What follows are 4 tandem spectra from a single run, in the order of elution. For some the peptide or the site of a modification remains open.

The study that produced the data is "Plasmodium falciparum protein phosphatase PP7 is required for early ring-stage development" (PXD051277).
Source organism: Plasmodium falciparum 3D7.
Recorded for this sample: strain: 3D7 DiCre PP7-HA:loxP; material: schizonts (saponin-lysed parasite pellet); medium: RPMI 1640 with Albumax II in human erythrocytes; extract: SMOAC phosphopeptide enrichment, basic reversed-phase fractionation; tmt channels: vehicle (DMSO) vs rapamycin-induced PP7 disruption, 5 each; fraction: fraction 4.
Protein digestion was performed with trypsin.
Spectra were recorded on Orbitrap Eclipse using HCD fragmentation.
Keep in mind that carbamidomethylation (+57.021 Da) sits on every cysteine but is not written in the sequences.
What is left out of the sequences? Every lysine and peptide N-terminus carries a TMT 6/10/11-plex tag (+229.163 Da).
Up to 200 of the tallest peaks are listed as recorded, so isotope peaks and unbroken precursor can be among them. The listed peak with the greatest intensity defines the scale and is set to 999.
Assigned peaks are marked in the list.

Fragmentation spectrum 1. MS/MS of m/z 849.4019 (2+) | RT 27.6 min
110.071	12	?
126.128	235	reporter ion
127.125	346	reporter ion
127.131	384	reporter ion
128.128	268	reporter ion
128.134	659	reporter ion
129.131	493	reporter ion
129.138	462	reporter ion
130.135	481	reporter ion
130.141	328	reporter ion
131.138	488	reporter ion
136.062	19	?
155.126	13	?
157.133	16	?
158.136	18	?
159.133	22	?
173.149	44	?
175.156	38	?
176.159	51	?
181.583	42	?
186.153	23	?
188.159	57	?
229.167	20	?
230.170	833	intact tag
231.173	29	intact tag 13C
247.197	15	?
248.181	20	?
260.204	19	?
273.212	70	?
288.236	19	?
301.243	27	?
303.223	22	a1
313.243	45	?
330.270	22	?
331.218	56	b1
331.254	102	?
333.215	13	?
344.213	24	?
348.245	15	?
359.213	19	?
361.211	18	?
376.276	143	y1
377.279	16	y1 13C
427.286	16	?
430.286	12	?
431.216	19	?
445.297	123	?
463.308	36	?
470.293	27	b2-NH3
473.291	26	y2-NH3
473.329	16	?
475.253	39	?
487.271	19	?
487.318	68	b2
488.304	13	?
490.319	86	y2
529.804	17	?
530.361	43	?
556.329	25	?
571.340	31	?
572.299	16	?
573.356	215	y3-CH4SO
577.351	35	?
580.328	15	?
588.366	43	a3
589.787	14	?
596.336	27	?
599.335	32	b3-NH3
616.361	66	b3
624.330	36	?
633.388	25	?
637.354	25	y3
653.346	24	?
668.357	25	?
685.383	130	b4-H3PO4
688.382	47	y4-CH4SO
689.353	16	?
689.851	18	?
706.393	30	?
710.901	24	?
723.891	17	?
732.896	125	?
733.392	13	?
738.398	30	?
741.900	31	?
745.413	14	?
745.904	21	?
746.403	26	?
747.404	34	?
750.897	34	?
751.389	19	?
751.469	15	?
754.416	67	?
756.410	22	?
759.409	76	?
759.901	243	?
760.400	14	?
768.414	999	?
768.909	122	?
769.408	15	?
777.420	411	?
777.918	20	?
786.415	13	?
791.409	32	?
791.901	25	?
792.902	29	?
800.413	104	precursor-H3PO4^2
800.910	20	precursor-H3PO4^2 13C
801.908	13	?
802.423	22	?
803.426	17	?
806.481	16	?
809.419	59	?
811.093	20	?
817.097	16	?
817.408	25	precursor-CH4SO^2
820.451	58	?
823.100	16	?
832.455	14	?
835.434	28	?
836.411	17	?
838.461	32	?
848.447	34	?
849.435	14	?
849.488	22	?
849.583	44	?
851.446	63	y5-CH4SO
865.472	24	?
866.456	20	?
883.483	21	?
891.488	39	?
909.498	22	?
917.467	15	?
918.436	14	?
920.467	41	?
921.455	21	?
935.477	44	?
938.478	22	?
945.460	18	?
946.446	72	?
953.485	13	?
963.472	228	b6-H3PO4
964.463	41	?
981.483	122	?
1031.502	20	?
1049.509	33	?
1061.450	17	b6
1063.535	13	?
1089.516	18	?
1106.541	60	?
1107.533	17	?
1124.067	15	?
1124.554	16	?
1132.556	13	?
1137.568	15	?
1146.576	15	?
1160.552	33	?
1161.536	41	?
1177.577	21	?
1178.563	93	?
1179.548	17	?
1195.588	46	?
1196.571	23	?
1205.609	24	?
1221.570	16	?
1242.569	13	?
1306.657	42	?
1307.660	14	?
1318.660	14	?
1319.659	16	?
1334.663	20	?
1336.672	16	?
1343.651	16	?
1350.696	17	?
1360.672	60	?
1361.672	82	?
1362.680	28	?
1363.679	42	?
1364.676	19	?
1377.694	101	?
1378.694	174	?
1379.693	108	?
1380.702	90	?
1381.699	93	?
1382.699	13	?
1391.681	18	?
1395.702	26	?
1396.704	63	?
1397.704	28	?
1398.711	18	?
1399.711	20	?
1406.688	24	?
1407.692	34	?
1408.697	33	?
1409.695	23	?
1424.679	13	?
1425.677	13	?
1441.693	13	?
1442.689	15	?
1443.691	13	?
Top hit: TRES[Phospho]YDM[Oxidation]NK
ID confidence: very likely, 90%
Also possible: none
Calculated monoisotopic mass: 1696.7897 Da | Mass error: -0.3 ppm | Precursor neutral mass: 1696.789 Da

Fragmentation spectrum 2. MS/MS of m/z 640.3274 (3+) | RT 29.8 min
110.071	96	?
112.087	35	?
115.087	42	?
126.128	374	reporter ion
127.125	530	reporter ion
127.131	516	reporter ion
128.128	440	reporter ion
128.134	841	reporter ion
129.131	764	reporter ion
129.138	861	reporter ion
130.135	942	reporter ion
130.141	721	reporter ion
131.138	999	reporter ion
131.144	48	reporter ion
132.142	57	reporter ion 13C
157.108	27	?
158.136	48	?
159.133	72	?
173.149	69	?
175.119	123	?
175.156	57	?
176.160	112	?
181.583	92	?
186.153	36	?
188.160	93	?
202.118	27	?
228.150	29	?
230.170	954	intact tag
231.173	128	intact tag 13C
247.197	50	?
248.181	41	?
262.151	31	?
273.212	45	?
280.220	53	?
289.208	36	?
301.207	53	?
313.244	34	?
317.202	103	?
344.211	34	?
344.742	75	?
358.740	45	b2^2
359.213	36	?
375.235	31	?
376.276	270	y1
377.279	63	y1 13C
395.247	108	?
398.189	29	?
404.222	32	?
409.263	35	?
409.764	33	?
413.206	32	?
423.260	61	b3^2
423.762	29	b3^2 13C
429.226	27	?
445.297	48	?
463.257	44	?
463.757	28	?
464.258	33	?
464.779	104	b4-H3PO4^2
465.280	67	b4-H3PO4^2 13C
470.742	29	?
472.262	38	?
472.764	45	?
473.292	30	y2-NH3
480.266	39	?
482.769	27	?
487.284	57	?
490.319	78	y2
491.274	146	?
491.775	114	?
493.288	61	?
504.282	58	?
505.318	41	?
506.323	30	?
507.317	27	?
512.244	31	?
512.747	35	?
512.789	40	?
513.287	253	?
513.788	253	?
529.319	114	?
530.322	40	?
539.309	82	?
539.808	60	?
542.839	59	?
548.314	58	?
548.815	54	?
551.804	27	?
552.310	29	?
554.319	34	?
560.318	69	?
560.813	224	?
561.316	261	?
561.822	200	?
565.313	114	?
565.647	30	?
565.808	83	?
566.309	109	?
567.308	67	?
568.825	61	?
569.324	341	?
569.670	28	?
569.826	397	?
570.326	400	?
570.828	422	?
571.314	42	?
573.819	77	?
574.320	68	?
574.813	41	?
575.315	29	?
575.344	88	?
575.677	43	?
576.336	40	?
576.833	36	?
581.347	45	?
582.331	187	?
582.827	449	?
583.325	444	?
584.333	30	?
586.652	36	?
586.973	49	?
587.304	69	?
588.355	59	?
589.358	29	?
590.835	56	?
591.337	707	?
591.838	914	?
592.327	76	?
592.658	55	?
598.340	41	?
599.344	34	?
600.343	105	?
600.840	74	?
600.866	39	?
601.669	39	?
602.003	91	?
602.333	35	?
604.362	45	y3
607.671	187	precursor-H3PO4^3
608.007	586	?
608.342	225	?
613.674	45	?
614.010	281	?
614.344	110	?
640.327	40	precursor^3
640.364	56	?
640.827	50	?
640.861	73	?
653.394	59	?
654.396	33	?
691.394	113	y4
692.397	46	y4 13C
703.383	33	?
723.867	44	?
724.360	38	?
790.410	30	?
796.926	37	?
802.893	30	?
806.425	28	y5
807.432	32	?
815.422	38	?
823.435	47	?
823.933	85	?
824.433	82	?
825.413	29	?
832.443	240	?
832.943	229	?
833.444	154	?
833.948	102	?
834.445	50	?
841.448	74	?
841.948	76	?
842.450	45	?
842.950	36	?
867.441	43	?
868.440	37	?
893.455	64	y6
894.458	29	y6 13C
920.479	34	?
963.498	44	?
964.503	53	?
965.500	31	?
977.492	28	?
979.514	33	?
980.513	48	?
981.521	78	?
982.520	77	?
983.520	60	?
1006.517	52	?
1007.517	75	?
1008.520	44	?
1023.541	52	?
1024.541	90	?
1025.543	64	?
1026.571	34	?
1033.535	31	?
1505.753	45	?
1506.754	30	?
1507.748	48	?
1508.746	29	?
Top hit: KEET[Phospho]SDSNNK
ID confidence: very likely, 90%
Also possible: none
Calculated monoisotopic mass: 1917.9653 Da | Mass error: -2.6 ppm | Precursor neutral mass: 1917.960 Da

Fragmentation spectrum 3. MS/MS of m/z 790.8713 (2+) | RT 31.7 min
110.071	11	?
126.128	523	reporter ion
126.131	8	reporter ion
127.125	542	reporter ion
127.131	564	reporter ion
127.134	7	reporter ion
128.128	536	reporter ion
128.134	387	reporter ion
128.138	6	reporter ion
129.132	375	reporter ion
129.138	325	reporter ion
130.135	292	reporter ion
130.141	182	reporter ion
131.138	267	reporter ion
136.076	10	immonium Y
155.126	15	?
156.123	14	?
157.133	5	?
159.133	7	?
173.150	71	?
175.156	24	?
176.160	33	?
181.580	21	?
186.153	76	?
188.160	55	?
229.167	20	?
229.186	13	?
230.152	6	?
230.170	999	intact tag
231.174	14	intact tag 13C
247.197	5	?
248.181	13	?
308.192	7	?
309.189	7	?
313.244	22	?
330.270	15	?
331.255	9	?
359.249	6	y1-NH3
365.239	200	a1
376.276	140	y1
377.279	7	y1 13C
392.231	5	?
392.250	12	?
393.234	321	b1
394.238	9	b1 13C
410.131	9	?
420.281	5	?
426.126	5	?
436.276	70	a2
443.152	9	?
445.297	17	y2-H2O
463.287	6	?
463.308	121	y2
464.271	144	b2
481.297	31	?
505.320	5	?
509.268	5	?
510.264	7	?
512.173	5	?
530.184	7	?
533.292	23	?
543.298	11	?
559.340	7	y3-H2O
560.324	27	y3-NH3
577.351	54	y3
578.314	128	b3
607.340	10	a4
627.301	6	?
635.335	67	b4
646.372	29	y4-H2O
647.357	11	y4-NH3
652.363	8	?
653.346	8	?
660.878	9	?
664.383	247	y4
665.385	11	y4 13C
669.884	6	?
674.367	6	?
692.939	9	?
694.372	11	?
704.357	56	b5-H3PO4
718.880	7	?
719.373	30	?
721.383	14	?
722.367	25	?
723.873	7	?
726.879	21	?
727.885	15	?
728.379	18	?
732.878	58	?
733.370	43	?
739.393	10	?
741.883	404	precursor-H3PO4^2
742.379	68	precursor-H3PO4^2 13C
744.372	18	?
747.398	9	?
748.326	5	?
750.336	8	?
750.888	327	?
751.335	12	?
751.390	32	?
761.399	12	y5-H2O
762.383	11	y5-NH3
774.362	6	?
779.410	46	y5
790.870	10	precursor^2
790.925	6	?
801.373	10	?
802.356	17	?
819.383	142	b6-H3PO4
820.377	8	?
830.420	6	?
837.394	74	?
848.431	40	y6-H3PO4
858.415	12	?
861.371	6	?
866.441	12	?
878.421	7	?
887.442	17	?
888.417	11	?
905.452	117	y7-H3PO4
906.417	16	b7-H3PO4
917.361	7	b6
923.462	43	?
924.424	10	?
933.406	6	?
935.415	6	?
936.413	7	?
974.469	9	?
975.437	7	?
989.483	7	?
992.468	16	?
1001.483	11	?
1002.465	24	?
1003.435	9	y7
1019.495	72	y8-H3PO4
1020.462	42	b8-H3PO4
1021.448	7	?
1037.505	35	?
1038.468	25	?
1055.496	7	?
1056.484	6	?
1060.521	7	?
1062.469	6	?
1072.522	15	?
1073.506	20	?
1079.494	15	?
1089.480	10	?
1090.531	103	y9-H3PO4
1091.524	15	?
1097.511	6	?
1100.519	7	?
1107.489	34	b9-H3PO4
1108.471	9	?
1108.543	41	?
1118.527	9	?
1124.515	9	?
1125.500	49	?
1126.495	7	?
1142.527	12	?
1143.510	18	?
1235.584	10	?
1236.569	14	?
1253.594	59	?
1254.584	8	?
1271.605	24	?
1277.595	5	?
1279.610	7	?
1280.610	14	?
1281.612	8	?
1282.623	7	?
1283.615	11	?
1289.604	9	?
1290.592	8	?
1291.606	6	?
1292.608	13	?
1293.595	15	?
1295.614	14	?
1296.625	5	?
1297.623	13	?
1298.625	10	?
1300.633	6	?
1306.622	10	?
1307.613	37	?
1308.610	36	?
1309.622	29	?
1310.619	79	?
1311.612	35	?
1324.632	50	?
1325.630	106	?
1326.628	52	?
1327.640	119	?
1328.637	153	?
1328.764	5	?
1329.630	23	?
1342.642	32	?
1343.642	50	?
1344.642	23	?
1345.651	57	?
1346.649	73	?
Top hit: YANGS[Phospho]DSNSK
ID confidence: near certain, 99%
Also possible: none
Calculated monoisotopic mass: 1579.7285 Da | Mass error: -0.3 ppm | Precursor neutral mass: 1579.728 Da

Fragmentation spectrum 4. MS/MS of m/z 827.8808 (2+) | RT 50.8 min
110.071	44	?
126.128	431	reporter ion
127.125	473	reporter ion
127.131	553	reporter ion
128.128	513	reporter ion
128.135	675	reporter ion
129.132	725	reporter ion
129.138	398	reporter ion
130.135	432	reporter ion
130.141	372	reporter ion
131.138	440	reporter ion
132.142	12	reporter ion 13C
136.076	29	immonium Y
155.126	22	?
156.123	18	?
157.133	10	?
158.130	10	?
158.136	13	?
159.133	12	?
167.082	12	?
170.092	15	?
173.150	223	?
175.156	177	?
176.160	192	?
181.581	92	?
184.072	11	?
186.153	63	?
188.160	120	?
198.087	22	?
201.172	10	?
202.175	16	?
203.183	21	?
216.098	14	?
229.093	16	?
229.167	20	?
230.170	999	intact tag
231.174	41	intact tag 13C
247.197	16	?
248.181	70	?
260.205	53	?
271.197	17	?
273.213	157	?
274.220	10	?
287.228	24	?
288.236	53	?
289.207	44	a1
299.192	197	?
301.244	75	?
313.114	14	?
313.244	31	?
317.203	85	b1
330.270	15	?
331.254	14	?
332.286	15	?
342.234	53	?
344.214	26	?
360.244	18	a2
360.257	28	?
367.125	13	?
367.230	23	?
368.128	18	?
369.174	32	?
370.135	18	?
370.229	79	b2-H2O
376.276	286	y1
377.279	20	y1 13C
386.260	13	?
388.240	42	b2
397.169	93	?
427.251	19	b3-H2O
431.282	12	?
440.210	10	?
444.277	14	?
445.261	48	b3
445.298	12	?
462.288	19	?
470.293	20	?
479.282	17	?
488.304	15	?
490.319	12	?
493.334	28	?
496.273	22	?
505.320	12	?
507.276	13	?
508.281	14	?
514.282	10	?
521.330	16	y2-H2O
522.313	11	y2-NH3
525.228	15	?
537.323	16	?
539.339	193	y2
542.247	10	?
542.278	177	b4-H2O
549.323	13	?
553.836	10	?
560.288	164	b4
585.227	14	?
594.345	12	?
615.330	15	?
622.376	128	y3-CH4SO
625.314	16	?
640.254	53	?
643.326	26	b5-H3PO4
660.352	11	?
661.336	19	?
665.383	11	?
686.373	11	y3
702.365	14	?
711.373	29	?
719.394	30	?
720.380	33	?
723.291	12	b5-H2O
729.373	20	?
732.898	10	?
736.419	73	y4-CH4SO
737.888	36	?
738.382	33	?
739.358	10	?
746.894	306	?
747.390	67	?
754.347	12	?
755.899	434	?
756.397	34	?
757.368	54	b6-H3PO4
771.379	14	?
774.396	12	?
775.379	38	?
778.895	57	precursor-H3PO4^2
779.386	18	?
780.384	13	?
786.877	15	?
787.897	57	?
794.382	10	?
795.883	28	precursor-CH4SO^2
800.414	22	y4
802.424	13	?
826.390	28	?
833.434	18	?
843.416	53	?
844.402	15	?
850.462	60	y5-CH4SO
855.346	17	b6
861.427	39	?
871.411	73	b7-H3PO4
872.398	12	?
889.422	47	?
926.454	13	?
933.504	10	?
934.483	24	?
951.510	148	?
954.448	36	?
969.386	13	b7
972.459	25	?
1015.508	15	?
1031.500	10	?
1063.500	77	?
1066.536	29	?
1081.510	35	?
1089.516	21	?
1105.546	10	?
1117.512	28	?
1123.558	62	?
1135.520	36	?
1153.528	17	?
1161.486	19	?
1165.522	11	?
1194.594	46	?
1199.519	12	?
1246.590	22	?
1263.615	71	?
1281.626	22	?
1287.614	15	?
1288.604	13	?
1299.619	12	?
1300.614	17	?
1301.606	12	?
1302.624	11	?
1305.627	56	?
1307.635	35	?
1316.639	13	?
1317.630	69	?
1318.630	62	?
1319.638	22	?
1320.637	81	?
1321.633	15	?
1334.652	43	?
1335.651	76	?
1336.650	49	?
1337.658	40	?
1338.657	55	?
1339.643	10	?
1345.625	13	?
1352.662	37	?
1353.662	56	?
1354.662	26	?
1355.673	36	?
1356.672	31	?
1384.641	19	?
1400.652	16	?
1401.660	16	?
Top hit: SAGDT[Phospho]NNM[Oxidation]YK
ID confidence: toss-up, 50%
Also possible: S[Phospho]AGDTNNM[Oxidation]YK (long shot, 30%); SAGDTNNM[Oxidation]Y[Phospho]K (long shot, 15%)
Positional isomers that this scan does not fully resolve.
Precursor neutral mass: 1653.747 Da